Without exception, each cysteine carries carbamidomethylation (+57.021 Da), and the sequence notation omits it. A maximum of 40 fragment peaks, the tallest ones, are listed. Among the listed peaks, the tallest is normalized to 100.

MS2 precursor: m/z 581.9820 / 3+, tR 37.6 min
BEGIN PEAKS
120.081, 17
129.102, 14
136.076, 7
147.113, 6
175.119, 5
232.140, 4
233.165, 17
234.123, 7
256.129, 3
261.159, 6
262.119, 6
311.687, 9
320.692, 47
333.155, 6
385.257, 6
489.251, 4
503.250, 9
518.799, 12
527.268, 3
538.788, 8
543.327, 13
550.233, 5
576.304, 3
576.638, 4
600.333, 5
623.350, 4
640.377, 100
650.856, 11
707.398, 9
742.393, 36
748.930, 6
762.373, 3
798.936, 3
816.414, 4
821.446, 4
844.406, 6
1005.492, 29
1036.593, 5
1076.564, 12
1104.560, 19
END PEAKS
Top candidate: FINSRSGWGVPGTPLR
Assignment confidence: 90%
Formula: C79H122N24O21
Mass error: +1.5 ppm
Intensity explained: 72%
Neutral mass: 1742.924 Da
Stretches of unproven order: N3-G9, G12-T13, P14-L15
Fragment ions: 175.119 -> y1+; 385.257 -> y3+; 543.327 -> y5+; 640.377 -> y6+; 320.692 -> y6++; 742.393 -> y14++; 798.936 -> y15++; 261.159 -> b2+; 1005.492 -> b9+; 503.250 -> b9++; 1104.560 -> b10+; 623.350 -> y6-NH3+; 311.687 -> y6-H2O++; 233.165 -> a2+; 1076.564 -> a10+; 576.304 -> precursor-NH3+++; 256.129 -> int(PGT); 120.081 -> imm F; 576.638 -> precursor-NH3+++ 13C

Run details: Sample conditions: run type: standard. The peptide ions were fragmented by HCD. No biological sample was used; the peptides were synthesised.